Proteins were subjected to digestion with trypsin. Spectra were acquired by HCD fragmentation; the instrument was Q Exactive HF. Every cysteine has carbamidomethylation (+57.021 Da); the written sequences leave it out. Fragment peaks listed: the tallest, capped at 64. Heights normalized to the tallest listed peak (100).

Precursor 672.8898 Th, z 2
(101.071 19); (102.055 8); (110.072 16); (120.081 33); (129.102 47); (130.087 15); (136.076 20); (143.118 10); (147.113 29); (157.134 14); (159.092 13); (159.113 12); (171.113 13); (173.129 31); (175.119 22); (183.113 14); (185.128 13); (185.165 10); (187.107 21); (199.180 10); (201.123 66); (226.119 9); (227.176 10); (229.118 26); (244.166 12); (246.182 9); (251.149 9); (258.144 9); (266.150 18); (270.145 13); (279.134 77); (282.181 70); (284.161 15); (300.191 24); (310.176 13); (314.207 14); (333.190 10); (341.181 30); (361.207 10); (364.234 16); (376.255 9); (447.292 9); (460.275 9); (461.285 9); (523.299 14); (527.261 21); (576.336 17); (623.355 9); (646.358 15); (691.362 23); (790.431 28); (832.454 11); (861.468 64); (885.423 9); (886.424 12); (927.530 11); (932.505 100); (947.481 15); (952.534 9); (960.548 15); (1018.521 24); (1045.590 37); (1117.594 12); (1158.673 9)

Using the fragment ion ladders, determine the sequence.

Neutral precursor mass: 1343.765 Da, from m/z 672.8898 at charge 2+.

The y series goes from the C-terminus, and its starting value is water plus a proton (19.018):
y1 147.113: +128.095 = K
y3 376.255: +229.142 = a gap (could be K + T, in either order)
y4 447.292: +71.037 = A
y5 576.336: +129.044 = E
y6 691.362: +115.026 = D
y7 790.431: +99.069 = V
y8 861.468: +71.037 = A
y9 932.505: +71.037 = A
y10 1045.590: +113.085 = L/I
y11 1158.673: +113.083 = L/I
From the end of the y ladder to the whole peptide (MH+): 186.10 = a gap (could be S + V, in either order)

b series, N-terminal end first, starting from the mass of a proton (1.007):
b2 187.107: +186.100 = a gap (could be S + V, in either order)
b3 300.191: +113.084 = L/I

Partial sequence: {186.100}LLAAVDEA{229.142}K. I and L are not distinguished.

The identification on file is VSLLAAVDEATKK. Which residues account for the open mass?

- VS: calculated 186.100, observed 186.100
- TK: calculated 229.143, observed 229.142
Its calculated mass is 1343.766 Da, and the precursor gives 1343.765.

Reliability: 99%
Annotated peaks: 102.055 [immonium E] | 129.102 [y1-H2O+] | 130.087 [y1-NH3+] | 147.113 [y1+] | 159.113 [a2+] | 187.107 [b2+] | 282.181 [b3-H2O+] | 300.191 [b3+] | 314.207 [SLL internal] | 376.255 [y3+] | 447.292 [y4+] | 523.299 [y10++] | 576.336 [y5+] | 623.355 [y12++] | 691.362 [y6+] | 790.431 [y7+] | 861.468 [y8+] | 932.505 [y9+] | 1045.590 [y10+] | 1158.673 [y11+]